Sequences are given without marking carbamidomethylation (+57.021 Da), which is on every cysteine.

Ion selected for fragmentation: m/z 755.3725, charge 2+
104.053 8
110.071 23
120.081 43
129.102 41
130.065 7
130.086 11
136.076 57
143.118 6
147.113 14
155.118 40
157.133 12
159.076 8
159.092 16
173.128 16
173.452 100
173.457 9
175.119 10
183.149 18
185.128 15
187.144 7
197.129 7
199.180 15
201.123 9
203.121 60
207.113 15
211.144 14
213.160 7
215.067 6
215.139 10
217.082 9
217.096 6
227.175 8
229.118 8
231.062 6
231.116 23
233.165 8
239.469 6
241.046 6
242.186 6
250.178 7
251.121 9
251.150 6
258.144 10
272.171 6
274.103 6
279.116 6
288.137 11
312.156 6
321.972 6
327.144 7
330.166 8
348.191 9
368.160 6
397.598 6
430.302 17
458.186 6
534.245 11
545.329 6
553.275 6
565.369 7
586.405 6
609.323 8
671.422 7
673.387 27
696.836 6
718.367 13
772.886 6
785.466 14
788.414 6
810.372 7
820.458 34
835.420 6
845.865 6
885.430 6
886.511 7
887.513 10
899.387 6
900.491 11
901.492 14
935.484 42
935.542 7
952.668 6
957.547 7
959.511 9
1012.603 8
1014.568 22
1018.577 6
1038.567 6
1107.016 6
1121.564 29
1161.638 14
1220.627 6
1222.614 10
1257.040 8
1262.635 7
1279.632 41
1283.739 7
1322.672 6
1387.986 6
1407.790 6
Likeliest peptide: VMGTWDFGADLGLK
Conf.: 99%
Modified residues: none | Formula: C69H104N16O20S | Theoretical neutral mass: 1508.7334 Da | Matched intensity: 34% | Bond coverage: 9 of 13 | Observed mass: 1508.730 Da | Stretches of unproven order: V1-M2, G8-A9, L11-L13
Marked peaks: 147.11 (y1), 430.30 (y4), 545.33 (y5), 673.39 (y7), 820.46 (y8), 935.48 (y9), 1121.56 (y10), 1222.61 (y11), 1279.63 (y12), 231.12 (b2), 288.14 (b3), 129.10 (y1-H2O), 130.09 (y1-NH3), 242.19 (y2-H2O), 696.84 (y13-H2O++), 203.12 (a2), 104.05 (imm(M)), 120.08 (imm(F)), 159.09 (imm(W))

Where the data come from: Organisms in this study: Sulfurospirillum multivorans and Sulfurospirillum cavolei NBRC 109482. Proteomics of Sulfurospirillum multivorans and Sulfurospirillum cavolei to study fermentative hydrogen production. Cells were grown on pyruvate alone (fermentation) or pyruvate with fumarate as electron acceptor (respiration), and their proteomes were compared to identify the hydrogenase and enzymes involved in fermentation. Recorded for this sample: material: cells; extract: crude extract, short SDS gel cleanup. The proteins were cleaved with trypsin. Acquired on Orbitrap Fusion with HCD.